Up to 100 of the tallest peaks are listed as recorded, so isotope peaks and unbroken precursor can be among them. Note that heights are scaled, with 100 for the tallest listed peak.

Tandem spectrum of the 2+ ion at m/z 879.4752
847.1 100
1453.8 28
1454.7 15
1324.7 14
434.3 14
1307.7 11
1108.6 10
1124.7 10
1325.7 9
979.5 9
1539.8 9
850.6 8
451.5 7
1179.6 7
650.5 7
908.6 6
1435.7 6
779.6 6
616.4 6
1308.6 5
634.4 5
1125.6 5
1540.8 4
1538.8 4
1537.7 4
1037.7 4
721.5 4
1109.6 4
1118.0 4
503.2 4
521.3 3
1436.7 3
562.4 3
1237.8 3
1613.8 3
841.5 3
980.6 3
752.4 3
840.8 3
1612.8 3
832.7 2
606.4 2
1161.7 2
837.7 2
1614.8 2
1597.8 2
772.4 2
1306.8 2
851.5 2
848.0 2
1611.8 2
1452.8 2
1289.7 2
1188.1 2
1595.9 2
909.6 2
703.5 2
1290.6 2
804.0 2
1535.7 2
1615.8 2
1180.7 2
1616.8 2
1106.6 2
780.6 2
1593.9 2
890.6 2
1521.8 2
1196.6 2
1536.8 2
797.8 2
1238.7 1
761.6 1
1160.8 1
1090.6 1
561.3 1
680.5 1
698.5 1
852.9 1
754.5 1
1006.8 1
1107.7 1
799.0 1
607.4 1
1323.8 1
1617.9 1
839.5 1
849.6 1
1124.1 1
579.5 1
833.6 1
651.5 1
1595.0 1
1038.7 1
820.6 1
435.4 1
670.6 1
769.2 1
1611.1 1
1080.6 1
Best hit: [+304.2054]-ESLSEEEAQK[+304.2054]
Chance of being right: 0.99
Competing matches: n/a
Formula: C60[13C]14H124N18[15N]2O28
Mass error: +3.1 ppm
Share of listed intensity explained: 41%
Bonds covered: 9 of 9
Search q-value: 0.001
Source protein: Arsenite-resistance protein 2 (Srrt, A0A8I6AM26)
Neutral mass: 1756.936 Da
Residues whose order the peaks leave open: none
Annotation: 1324.7 y9; 434.3 b1; 1307.7 b9; 1108.6 b7; 1124.7 y7; 1325.7 y9 isotope; 979.5 b6; 850.6 b5; 451.5 y1; 1179.6 b8; 650.5 y3; 908.6 y5; 779.6 y4; 616.4 b3-H2O; 1308.6 b9 isotope; 634.4 b3; 1125.6 y7 isotope; 1037.7 y6; 721.5 b4; 1109.6 b7 isotope; 521.3 b2; 562.4 y2-NH3; 1237.8 y8; 980.6 b6 isotope; 606.4 a3; 1161.7 b8-H2O; 1306.8 y9-H2O; 851.5 b5 isotope; 1289.7 b9-H2O; 909.6 y5 isotope; 1180.7 b8 isotope; 780.6 y4 isotope; 1238.7 y8 isotope; 651.5 y3 isotope; 1038.7 y6 isotope; 435.4 b1 isotope

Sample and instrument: organism=Rattus rattus. Sample conditions: material: INS-1E insulinoma cells; strain: INS-1E. The proteins had been digested by trypsin. For these measurements the instrument was LTQ Orbitrap Velos and fragmentation was done by CID. Low-resolution MS/MS; allow 0.5 m/z on fragment masses.